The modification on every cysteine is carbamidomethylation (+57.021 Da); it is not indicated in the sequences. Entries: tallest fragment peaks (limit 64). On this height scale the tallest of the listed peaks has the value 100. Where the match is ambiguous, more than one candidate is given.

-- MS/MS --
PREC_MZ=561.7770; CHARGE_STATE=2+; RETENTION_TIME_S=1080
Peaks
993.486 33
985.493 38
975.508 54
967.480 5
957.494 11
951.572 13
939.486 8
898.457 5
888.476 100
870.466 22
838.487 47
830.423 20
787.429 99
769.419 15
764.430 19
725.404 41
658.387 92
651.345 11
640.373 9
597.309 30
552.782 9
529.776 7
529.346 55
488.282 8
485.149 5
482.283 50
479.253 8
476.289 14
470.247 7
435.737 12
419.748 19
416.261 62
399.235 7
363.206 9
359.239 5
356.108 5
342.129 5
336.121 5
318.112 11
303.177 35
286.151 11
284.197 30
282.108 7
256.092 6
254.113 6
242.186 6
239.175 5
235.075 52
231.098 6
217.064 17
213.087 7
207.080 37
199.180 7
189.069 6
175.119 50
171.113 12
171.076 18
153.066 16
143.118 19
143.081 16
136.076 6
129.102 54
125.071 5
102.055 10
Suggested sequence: M[+15.9949]STEEIIQR (99%)
Calculated monoisotopic mass: 1121.5387 Da; Mass error: +0.7 ppm; Explained intensity: 57%; Protein: 26S proteasome regulatory subunit 6A (PSMC3, P17980); Taxon: Homo sapiens; Observed mass: 1121.539 Da
Peaks accounted for: 102.055 = immonium E, 171.076 = b2-CH4SO, 175.119 = y1, 207.080 = a2, 213.087 = int. TE-H2O, 217.064 = b2-H2O, 231.098 = int. TE, 235.075 = b2, 286.151 = y2-NH3, 303.177 = y2, 318.112 = b3-H2O, 336.121 = b3, 399.235 = y3-NH3, 416.261 = y3, 435.737 = y7-H2O(2+), 479.253 = y8-H2O(2+), 529.346 = y4, 529.776 = prec-CH4SO(2+), 640.373 = y5-H2O, 658.387 = y5, 769.419 = y6-H2O, 787.429 = y6, 870.466 = y7-H2O, 888.476 = y7, 957.494 = y8-H2O, 975.508 = y8
Further peaks fit a co-eluting peptide: GLILKDHGIR, charge 2, m/z 561.34; its peaks: 171.113 = b2, 284.197 = b3, 482.283 = y4, 597.309 = y5, 725.404 = y6, 838.487 = y7, 951.572 = y8

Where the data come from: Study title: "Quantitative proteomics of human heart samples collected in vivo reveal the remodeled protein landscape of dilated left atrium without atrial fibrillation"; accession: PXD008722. The biological material was derived from Homo sapiens. Sample conditions: material: right atrium biopsy; clinical group: mitral valve regurgitation; fraction: 8. Proteins were cut into peptides with trypsin. Instrument: Q Exactive; fragmentation: HCD.